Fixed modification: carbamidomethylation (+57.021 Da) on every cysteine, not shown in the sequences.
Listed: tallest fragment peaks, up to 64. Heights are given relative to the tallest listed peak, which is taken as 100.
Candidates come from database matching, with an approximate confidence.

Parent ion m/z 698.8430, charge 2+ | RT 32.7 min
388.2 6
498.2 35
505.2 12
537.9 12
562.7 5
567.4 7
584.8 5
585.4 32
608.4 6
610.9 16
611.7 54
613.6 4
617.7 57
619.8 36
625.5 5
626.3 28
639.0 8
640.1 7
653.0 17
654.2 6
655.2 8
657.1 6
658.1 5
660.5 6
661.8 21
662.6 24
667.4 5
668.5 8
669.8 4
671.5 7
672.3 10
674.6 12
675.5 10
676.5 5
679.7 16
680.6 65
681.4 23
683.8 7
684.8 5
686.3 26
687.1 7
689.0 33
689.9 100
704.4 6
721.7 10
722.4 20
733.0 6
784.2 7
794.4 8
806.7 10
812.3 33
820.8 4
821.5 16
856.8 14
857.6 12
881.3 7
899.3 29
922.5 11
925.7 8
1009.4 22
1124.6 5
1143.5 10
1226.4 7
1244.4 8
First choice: SANDSTVHSPFTK(+6)
How sure: confident, 99%
Close rivals: none
Molecular formula: C53[13C]6H91N17O22; Error: -0.8 ppm; Explained intensity: 43%; Observed mass: 1395.671 Da; Stretches of unproven order: P10-F11
Fragment ions: b4 at 388.2; y4 at 498.2; y9(2+) at 505.2; y10(2+) at 562.7; y5-18 at 567.4; y5 at 585.4; y11-18(2+) at 610.9; y11(2+) at 619.8; y12(2+) at 655.2; b7-18 at 657.1; precursor-18(2+) at 689.9; y6-18 at 704.4; y6 at 722.4; b8-18 at 794.4; b8 at 812.3; y7 at 821.5; b9-18 at 881.3; b9 at 899.3; y8 at 922.5; y9 at 1009.4; y10 at 1124.6; b11 at 1143.5; b12-18 at 1226.4; b12 at 1244.4

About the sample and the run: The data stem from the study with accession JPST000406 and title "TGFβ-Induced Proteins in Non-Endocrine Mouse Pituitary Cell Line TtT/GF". The specimen is from Mus musculus. Sample details: strain: TtT/GF; material: cultured cells; silac mix: vehicle (light) and TGFβ (heavy); fraction: fraction 15. Protease: trypsin. The experiment used LTQ Orbitrap as its mass spectrometer. Fragment masses are of low resolution, good to about 0.5 m/z.